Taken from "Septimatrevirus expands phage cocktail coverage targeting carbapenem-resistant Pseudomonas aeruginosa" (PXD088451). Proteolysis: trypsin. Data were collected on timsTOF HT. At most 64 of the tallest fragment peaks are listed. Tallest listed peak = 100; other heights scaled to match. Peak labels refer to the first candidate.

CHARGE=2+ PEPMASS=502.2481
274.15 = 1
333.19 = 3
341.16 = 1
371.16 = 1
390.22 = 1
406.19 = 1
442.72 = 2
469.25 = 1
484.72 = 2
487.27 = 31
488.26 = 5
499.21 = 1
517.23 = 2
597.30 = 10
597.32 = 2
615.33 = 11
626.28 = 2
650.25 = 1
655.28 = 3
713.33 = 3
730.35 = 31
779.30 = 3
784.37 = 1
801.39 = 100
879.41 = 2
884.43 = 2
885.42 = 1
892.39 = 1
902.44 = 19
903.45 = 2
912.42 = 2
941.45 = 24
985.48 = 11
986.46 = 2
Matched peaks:
m/z 333.19: y2
m/z 390.22: y3
m/z 487.27: y4
m/z 615.33: y5
m/z 730.35: y6
m/z 801.39: y7
m/z 902.44: y8
m/z 517.23: b5
m/z 713.33: y6-NH3
m/z 784.37: y7-NH3
m/z 884.43: y8-H2O
m/z 885.42: y8-NH3
m/z 442.72: y8-H2O^2
m/z 371.16: b4-H2O
m/z 499.21: b5-H2O
Proposed peptide: TTADQPGWK (confidence 99%)
Modifications: none
Molecular formula: C44H66N12O15
Mass error: +4.6 ppm
Backbone bonds with an ion: 7 of 8
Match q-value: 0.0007
From protein: Tail fiber protein (A0A6M4B7C7)
Protein positions: 494-502
Precursor neutral mass: 1002.482 Da
Specificity: one end was not made by the enzyme
Order not fixed by the main ion series: W8-K9